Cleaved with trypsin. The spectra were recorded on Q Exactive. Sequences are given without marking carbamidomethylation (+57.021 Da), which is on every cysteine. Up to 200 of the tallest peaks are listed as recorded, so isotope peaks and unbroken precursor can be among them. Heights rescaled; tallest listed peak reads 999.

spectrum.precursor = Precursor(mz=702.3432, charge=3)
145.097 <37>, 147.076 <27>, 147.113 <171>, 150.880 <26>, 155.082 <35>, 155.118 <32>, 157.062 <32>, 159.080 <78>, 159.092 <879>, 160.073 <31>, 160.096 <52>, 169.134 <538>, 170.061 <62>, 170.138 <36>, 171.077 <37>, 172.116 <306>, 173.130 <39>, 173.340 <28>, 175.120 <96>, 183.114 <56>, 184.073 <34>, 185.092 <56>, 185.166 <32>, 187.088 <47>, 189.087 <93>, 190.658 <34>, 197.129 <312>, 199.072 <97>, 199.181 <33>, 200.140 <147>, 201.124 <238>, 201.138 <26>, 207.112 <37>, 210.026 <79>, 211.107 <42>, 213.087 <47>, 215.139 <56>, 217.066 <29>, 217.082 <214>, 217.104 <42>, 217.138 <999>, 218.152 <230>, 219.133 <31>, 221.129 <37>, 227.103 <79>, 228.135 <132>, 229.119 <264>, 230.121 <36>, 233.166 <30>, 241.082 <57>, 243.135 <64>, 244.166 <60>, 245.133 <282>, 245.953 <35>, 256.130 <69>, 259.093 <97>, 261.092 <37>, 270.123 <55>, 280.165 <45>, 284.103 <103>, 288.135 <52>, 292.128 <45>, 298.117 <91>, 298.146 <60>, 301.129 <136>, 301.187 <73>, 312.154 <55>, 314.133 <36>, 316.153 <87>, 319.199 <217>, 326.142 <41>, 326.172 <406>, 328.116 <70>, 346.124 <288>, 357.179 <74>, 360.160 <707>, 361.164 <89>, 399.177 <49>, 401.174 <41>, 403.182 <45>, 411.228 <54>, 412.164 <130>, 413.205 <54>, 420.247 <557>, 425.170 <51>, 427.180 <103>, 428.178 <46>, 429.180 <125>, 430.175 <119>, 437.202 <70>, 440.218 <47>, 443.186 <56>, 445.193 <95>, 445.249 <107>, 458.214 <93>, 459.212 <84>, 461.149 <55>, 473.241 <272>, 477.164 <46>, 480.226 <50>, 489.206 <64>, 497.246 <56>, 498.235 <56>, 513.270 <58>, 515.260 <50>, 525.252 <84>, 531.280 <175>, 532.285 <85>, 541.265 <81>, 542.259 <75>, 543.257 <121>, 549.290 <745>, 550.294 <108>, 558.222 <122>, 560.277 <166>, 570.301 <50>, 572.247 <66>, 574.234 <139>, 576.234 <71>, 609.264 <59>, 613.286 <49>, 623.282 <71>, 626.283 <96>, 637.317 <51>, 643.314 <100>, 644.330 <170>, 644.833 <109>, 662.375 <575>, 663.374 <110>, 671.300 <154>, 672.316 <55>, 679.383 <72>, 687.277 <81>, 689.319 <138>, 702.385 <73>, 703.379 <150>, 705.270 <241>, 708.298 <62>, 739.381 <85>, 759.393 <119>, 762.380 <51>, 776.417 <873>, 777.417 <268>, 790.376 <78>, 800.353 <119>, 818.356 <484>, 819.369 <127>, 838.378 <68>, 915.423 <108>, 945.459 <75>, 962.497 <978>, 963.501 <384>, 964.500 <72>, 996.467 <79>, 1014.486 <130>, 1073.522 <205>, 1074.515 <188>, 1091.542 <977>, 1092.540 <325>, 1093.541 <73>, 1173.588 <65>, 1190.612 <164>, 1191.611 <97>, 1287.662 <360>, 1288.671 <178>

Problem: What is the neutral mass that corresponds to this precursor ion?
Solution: Subtract 1.00728 from the m/z and multiply the result by 3: 2104.008 Da.

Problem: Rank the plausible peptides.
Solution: MIDLSEEPVEWNIETTAK
Reliability: near certain, 99%

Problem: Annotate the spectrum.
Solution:
y1 147.113
Imm-W 159.092
Imm-W+i 160.096
int. PV-28 169.134
int. PV-28+i 170.138
int. SE-28 189.087
int. PV 197.129
int. SE-18 199.072
y2-18 200.140
y2-17 201.124
int. IE-28 215.139
int. SE 217.082
a2 217.138
y2 218.152
int. EP 227.103
int. NI 228.135
int. ID 229.119
int. ID+i 230.121
int. EE-18 241.082
int. IE 243.135
b2 245.133
int. EE 259.093
int. WN 301.129
y3-18 301.187
int. DLS 316.153
y3 319.199
int. EPV 326.172
int. SEE-18 328.116
int. SEE 346.124
int. NIE 357.179
b3 360.160
b3+i 361.164
int. ETTA 403.182
int. EWN-18 412.164
y4 420.247
int. EWN 430.175
int. DLSE 445.193
a4 445.249
int. LSEE 459.212
b4 473.241
y5-18 531.280
a5 532.285
int. EWNI 543.257
y5 549.290
y5+i 550.294
b5 560.277
y11(2+) 644.330
y11(2+)+i 644.833
y6 662.375
y6+i 663.374
b6 689.319
int. PVEWNI 739.381
y7-17 759.393
y7 776.417
y7+i 777.417
b7-18 800.353
b7 818.356
b8 915.423
y8 962.497
y8+i 963.501
y8+2i 964.500
b9-18 996.467
b9 1014.486
y9-18 1073.522
y9 1091.542
y9+i 1092.540
y9+2i 1093.541
y10-17 1173.588
y10 1190.612
y10+i 1191.611
y11 1287.662
y11+i 1288.671

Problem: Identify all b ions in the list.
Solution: b2, b3, b4, b5, b6, b7, b8 and b9.

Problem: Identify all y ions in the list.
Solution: y1, y2, y3, y4, y5, y6, y7, y8, y9, y10 and y11.

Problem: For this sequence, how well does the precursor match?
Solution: The calculated m/z equals 702.3418; accordingly, the error equals +2.1 ppm.